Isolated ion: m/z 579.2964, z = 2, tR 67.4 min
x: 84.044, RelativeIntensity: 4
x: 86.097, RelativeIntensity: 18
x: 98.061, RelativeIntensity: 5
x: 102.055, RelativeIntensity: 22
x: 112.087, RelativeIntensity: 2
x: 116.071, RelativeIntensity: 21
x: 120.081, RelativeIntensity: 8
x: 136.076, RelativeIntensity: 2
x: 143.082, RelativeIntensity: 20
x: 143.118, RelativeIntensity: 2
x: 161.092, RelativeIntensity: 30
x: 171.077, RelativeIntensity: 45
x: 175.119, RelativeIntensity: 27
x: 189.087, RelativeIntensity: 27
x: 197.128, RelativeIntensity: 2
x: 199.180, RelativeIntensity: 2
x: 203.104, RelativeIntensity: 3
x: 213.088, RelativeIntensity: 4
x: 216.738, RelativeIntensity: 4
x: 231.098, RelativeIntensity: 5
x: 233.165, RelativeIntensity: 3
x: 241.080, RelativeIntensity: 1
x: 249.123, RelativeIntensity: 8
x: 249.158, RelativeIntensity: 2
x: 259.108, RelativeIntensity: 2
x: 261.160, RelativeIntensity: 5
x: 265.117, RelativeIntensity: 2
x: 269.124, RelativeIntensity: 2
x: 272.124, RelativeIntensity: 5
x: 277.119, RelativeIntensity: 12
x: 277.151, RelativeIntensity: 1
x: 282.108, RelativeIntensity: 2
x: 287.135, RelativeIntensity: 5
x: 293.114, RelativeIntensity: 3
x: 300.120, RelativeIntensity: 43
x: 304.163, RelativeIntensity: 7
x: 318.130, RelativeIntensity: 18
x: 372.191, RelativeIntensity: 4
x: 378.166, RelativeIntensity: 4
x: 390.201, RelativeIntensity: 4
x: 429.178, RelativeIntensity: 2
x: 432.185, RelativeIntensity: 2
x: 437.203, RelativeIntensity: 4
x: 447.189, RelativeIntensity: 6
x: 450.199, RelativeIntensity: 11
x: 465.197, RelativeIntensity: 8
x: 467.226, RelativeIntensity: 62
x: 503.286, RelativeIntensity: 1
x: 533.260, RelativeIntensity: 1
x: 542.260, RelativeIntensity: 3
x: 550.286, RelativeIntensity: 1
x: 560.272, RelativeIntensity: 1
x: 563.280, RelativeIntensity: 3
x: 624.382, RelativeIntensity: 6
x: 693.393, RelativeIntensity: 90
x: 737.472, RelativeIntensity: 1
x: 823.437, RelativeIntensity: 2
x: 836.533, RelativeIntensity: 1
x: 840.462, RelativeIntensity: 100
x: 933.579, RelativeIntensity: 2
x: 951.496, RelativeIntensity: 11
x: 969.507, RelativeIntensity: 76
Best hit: STEFLIYER, probability 99%
Modifications: none
Elemental formula: C53H80N12O17
Monoisotopic mass: 1156.5764 Da
Precursor mass error: +1.6 ppm
Matched intensity: 89%
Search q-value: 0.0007
From protein: Membrane-associated transporter protein (SLC45A2, Q9UMX9)
Position in protein: 357-365
Organism: Homo sapiens
Residues whose order the peaks leave open: S1-T2
Fragment assignments: 175.119 y1 +R, 304.163 y2 +E, 467.226 y3 +Y, 693.393 y5 +LI, 840.462 y6 +F, 969.507 y7 +E, 189.087 b2 +ST, 318.130 b3 +E, 465.197 b4 +F, 287.135 y2-NH3, 450.199 y3-NH3, 563.280 y4-NH3, 823.437 y6-NH3, 951.496 y7-H2O, 171.077 b2-H2O, 300.120 b3-H2O, 447.189 b4-H2O, 560.272 b5-H2O, 161.092 a2, 437.203 a4, 203.104 int(TE-CO), 213.088 int(TE-H2O), 231.098 int(TE), 233.165 int(FL-CO), 249.123 int(EF-CO), 259.108 int(EF-H2O), 261.160 int(FL), 265.117 int(YE-CO), 277.119 int(EF), 293.114 int(YE), 372.191 int(EFL-H2O), 378.166 int(TEF), 390.201 int(EFL), 503.286 int(EFLI), 84.044 imm(E-H2O), 86.097 imm(L/I), 102.055 imm(E), 112.087 imm(R-NH3), 120.081 imm(F), 136.076 imm(Y)

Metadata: Species of origin: Homo sapiens. Sample conditions: extract: MHC class I immunoprecipitated peptides. These are peptides measured without any protease digest. Run on orbitrap.